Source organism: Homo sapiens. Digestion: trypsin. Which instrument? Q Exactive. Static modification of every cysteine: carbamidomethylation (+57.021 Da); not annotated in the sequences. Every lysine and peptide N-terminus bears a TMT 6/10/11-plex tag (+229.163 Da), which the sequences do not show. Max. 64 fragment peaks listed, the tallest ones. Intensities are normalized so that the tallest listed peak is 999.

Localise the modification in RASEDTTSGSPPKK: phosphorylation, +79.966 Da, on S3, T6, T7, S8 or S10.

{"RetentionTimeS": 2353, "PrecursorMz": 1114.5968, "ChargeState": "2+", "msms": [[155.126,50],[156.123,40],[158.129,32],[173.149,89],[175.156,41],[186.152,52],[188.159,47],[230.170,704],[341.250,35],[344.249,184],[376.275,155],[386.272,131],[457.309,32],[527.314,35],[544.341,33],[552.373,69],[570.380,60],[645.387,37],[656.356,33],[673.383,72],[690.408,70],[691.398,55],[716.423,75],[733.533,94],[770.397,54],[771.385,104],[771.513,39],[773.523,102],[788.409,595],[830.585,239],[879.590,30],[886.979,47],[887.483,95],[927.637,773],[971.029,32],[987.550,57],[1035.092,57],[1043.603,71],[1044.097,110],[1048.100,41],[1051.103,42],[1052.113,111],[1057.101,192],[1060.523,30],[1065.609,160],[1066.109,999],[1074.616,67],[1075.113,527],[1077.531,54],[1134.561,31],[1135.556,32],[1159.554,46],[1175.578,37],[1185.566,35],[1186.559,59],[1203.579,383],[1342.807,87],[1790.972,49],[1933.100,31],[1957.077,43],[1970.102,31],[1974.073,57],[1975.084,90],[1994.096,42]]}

There is a fit between b8 at 1077.531 and b9 at 1134.561 and S10, and none between b8 at 1077.531 and b9 at 1134.561 and S8. b8 at 1077.531 and b9 at 1134.561: consistent with S10, not with T7. When tested against b8 at 1077.531 and b9 at 1134.561, the placement at S10 holds and the placement at T6 does not. The modification sits at S10, so the peptide is RASEDTTSGS[+79.9663]PPKK.

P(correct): 99%
Identified fragments: 927.64 is y4, 230.17 is cleaved tag, 788.41 is b5, 1203.58 is b10-98, 830.59 is y3, 1065.61 is p-98^2, 376.28 is y1, 386.27 is b1, 771.39 is b5-17, 733.53 is y2, 1342.81 is y9-98, 673.38 is b4, 552.37 is int. PPK, 770.40 is b5-18, 1077.53 is b8, 645.39 is a4, 527.31 is b3-17, 656.36 is b4-17, 544.34 is b3, 457.31 is b2, 1135.56 is b9 M+1, 1134.56 is b9